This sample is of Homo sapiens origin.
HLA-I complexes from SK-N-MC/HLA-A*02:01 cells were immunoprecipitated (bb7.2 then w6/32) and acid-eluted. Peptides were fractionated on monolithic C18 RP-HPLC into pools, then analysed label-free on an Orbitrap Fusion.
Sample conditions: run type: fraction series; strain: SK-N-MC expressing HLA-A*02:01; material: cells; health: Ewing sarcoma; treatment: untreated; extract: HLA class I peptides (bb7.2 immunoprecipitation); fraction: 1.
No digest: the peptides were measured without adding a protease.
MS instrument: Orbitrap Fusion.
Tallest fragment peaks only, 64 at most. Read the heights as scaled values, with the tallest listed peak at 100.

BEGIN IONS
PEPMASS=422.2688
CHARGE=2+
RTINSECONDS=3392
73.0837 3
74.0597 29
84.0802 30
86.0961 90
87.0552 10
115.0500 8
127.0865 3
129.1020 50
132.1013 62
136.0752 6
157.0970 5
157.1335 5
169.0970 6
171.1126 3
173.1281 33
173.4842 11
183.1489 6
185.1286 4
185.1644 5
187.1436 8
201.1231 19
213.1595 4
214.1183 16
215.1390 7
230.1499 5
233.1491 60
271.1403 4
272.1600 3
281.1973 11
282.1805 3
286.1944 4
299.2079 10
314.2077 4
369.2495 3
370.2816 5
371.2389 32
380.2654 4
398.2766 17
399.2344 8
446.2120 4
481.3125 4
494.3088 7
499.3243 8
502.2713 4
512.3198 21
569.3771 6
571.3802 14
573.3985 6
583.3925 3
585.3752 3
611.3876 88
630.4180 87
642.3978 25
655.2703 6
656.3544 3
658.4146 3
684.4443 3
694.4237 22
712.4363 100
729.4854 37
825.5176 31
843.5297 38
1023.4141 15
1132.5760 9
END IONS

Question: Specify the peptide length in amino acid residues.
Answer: It contains 9 residues.

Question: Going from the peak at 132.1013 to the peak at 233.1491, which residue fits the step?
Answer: The spacing comes out at 101.0478. That corresponds to threonine (T), residue mass 101.0477.

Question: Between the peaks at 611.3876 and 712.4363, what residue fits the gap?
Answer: Here the gap is 101.0487, a match for threonine (T) with its residue mass of 101.0477.

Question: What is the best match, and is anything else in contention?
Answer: GGVGKLVTL (confidence 99%)

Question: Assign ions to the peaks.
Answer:
Imm-T: 74.0597
Imm-K-NH3: 84.0802
Imm-L/I: 86.0961
a2: 87.0552
b2: 115.0500
internal GV-CO: 129.1020
y1: 132.1013
internal GV: 157.0970
internal VT-CO: 173.1281
internal LV-CO: 185.1644
internal VT: 201.1231
internal LV: 213.1595
b3: 214.1183
y2-H2O: 215.1390
y2: 233.1491
b4: 271.1403
internal GKL: 299.2079
y3-H2O: 314.2077
a5: 371.2389
internal VGKL: 398.2766
b5: 399.2344
b6-H2O: 494.3088
b6: 512.3198
y5: 573.3985
a7: 583.3925
b7: 611.3876
y6: 630.4180
a8: 684.4443
b8-H2O: 694.4237
b8: 712.4363
y7: 729.4854
precursor: 843.5297

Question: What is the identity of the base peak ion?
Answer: What appears at m/z 712.4363 is b8, namely the first 8 residues (GGVGKLVT), charge 1+.

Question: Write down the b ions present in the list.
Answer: b2, b3, b4, b5, b6, b7 and b8.

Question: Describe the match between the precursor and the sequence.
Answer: The calculated m/z comes out at 422.2686, for an error of +0.6 ppm.